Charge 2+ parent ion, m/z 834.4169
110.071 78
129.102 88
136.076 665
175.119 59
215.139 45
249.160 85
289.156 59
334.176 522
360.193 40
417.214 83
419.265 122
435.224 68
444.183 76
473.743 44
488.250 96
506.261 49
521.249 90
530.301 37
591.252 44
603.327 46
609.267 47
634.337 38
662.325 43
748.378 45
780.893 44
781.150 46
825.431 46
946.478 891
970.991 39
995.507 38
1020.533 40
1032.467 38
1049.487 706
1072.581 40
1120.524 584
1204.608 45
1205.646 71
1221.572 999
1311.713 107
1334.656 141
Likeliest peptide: LGYITACPTNLGTGMR [0.75]; else LGYLTACPTNLGTGMR [0.20]
Leucine and isoleucine cannot be told apart here.
Measured neutral mass: 1666.819 Da
Peaks accounted for (first sequence): 1221.572 y12 | 946.478 y9 | 1049.487 y10 | 136.076 immonium Y | 1120.524 y11 | 334.176 b3 | 1334.656 y13 | 521.249 y5 | 435.224 internal-GYIT | 175.119 y1 | 215.139 internal-IT | 748.378 y7 | 1204.608 b12 | 473.743 y9(2+) | 1032.467 y10-NH3 | 634.337 y6 | 530.301 b5-H2O

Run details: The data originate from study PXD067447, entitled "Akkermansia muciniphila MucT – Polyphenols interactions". The sample comes from Akkermansia muciniphila ATCC BAA-835. Conditions of this sample: strain: MucT (ATCC BAA-835); material: cells; medium: basal medium; treatment: vehicle control; time: 21 h. Peptides were produced with trypsin as the protease. Fragmentation by HCD; spectra measured on Orbitrap Exploris 480.